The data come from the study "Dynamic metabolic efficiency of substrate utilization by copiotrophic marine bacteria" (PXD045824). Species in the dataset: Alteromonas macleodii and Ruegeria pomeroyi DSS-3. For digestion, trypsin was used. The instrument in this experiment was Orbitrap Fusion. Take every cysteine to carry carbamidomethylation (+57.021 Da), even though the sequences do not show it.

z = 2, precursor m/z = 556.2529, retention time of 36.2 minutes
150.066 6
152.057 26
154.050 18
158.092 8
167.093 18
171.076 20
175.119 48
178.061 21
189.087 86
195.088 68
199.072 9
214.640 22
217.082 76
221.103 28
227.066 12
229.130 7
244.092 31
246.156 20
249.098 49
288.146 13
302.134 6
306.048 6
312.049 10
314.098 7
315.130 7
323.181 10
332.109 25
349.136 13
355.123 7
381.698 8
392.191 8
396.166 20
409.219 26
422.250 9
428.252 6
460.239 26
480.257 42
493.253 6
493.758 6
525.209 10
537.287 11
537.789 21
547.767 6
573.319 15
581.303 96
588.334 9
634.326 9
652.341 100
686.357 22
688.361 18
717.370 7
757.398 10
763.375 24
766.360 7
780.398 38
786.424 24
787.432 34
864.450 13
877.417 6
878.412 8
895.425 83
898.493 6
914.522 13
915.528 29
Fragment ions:
mz,ion
175.119,y1
246.156,y2
409.219,y3
480.257,y4
581.303,y5
652.341,y6
780.398,y7
895.425,y8
217.082,b2
332.109,b3
158.092,y1-NH3
229.130,y2-NH3
392.191,y3-NH3
634.326,y6-H2O
763.375,y7-NH3
381.698,y7-H2O++
877.417,y8-H2O
199.072,b2-H2O
314.098,b3-H2O
189.087,a2
244.092,int DQ
315.130,int DQA
Proposed peptide: SEDQATAYAR (secure)
Mods: none
Elemental formula: C45H70N14O19
Explained intensity: 53%
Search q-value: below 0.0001
Protein: Transcriptional regulator, AraC family (SPOA0426, Q5LKF5)
Protein positions: 202-211
Protein's organism: Ruegeria pomeroyi
Observed mass: 1110.491 Da